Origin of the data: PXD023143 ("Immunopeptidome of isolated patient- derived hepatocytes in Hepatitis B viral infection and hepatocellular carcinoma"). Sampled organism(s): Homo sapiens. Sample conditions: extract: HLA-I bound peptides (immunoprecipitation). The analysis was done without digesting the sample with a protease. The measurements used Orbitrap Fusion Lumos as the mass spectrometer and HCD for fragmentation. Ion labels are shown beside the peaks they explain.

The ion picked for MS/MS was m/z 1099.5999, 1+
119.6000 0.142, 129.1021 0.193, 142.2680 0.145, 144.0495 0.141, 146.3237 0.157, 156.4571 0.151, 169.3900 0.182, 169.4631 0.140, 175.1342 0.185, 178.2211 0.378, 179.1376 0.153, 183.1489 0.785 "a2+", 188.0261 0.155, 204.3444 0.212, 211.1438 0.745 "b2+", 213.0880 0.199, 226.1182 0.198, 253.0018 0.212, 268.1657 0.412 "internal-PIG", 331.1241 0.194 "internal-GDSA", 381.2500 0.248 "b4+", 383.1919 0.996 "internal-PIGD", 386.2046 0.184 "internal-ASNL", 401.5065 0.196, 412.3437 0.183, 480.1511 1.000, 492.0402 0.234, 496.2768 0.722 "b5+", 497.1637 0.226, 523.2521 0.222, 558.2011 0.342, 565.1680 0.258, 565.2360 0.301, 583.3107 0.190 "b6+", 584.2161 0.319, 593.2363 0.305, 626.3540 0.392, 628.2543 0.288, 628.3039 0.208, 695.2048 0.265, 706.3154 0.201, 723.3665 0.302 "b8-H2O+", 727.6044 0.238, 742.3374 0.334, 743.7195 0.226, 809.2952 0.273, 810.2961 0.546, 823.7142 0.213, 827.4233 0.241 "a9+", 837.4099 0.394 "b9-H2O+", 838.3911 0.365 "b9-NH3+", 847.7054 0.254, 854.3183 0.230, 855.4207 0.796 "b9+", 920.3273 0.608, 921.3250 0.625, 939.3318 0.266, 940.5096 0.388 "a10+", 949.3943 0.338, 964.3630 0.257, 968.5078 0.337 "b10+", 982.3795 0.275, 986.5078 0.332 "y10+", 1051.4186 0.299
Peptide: LPIGDSASNLL
How sure: confident, 99%
Modifications: none
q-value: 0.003
Species: Homo sapiens
Observed mass: 1098.593 Da
Order taken from the database: I3-G4, A7-N9